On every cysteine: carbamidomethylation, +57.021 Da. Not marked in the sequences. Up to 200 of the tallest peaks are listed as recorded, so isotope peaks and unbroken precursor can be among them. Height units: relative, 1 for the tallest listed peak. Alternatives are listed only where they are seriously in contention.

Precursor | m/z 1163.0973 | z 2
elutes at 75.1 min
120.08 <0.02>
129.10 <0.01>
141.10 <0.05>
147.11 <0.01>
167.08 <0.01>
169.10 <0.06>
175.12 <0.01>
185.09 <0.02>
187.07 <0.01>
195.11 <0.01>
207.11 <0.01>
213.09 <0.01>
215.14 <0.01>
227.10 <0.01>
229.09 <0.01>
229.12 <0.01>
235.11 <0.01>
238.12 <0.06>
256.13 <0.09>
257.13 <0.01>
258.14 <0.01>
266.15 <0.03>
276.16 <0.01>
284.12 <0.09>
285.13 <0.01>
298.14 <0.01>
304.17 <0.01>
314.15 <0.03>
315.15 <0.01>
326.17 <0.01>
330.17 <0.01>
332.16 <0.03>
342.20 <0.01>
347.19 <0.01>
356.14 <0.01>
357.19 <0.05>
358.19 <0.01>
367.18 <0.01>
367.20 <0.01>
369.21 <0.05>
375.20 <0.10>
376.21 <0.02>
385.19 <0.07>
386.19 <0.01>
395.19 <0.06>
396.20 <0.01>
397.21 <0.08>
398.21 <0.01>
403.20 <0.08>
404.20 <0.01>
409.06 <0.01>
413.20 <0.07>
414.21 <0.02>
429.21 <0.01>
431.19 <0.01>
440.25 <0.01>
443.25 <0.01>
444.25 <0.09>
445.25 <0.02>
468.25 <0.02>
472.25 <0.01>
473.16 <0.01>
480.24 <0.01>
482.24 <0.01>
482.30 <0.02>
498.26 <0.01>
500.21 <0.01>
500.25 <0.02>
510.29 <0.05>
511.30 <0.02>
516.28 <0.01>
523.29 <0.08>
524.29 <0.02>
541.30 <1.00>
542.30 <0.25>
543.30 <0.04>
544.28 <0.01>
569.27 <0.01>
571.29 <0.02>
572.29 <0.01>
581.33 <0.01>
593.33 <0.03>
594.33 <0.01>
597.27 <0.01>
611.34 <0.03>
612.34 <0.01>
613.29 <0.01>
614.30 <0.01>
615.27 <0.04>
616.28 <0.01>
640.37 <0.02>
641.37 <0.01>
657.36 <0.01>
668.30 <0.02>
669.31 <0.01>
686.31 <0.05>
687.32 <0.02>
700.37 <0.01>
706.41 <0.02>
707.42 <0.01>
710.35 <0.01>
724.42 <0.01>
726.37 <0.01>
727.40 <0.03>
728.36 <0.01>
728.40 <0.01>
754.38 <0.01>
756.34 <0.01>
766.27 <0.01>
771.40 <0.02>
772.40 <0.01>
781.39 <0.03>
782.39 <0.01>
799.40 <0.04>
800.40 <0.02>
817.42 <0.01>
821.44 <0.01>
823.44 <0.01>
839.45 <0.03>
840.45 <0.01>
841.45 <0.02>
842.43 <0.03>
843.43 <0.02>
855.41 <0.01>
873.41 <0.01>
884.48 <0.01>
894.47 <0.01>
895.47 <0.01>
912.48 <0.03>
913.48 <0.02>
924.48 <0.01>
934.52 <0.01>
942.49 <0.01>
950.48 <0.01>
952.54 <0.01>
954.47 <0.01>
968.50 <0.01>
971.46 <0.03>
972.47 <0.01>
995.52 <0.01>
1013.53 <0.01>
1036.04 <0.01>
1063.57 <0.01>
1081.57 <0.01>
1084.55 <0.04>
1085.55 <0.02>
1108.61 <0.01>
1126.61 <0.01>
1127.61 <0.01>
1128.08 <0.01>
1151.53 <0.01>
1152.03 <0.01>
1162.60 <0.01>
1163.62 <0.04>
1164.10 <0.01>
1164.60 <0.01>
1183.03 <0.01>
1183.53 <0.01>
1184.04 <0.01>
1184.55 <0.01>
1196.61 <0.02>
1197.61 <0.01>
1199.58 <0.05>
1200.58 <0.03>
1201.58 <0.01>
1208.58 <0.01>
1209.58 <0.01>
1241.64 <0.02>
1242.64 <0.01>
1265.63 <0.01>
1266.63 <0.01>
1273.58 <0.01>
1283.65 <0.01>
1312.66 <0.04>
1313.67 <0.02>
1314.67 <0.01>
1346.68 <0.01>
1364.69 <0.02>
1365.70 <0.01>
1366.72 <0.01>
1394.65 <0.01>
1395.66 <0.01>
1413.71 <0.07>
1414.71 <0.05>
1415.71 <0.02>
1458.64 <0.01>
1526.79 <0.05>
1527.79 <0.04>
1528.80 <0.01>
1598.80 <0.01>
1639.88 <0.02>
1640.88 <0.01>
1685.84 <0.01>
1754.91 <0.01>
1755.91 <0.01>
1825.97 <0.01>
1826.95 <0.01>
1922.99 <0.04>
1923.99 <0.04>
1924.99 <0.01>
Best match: APSFPADIITLDLEDSVPPAEK - 99%
Elemental formula: C105H165N23O36; Calculated mass: 2324.1788 Da; Precursor mass error: +0.6 ppm; Explained intensity: 79%; Backbone bonds with an ion: 20 of 21; Taxon: Dehalobacter restrictus; Measured neutral mass: 2324.180 Da
Peak labels:
120.08 → imm(F)
129.10 → y1-H2O
141.10 → a2
147.11 → y1
167.08 → int(PS-H2O)
169.10 → b2
185.09 → int(PS)
187.07 → int(AD)
195.11 → int(PP)
207.11 → int(SF-CO)
215.14 → int(IT)
229.12 → int(DI)
235.11 → int(SF)
238.12 → b3-H2O
256.13 → b3
257.13 → b3+i
258.14 → y2-H2O
266.15 → int(PPA)
276.16 → y2
284.12 → int(PAD)
285.13 → int(PAD)+i
298.14 → int(PAE)
314.15 → int(PSF-H2O)
315.15 → int(PSF-H2O)+i
330.17 → y3-NH3
332.16 → int(PSF)
342.20 → int(DII)
347.19 → y3
375.20 → a4
376.21 → a4+i
385.19 → b4-H2O
386.19 → b4-H2O+i
395.19 → int(PPAE)
396.20 → int(PPAE)+i
397.21 → int(PADI)
398.21 → int(PADI)+i
403.20 → b4
404.20 → b4+i
429.21 → int(PSFP)
431.19 → int(FPAD)
443.25 → int(DIIT)
444.25 → y4
445.25 → y4+i
472.25 → a5
482.24 → b5-H2O
500.25 → b5
510.29 → int(PADII)
511.30 → int(PADII)+i
523.29 → y5-H2O
524.29 → y5-H2O+i
541.30 → y5
542.30 → y5+i
543.30 → y5+2i
571.29 → b6
572.29 → b6+i
611.34 → int(PADIIT)
612.34 → int(PADIIT)+i
615.27 → int(PSFPAD)
616.28 → int(PSFPAD)+i
640.37 → y6
641.37 → y6+i
668.30 → b7-H2O
669.31 → b7-H2O+i
686.31 → b7
687.32 → b7+i
727.40 → y7
728.40 → y7+i
771.40 → a8
772.40 → a8+i
781.39 → b8-H2O
782.39 → b8-H2O+i
799.40 → b8
800.40 → b8+i
842.43 → y8
843.43 → y8+i
884.48 → a9
894.47 → b9-H2O
895.47 → b9-H2O+i
912.48 → b9
913.48 → b9+i
971.46 → y9
972.47 → y9+i
995.52 → b10-H2O
1013.53 → b10
1084.55 → y10
1085.55 → y10+i
1108.61 → b11-H2O
1126.61 → b11
1127.61 → b11+i
1199.58 → y11
1200.58 → y11+i
1201.58 → y11+2i
1241.64 → b12
1242.64 → b12+i
1312.66 → y12
1313.67 → y12+i
1314.67 → y12+2i
1413.71 → y13
1414.71 → y13+i
1415.71 → y13+2i
1526.79 → y14
1527.79 → y14+i
1528.80 → y14+2i
1598.80 → b15
1639.88 → y15
1640.88 → y15+i
1685.84 → b16
1754.91 → y16
1755.91 → y16+i
1922.99 → y18
1923.99 → y18+i
1924.99 → y18+2i

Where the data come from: The sample material stems from Dehalobacter restrictus. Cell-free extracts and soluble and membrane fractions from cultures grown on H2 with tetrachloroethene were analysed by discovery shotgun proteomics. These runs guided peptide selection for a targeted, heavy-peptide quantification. Proteins were cut into peptides with trypsin. Fragment spectra were generated by HCD and measured on Orbitrap Exploris 480.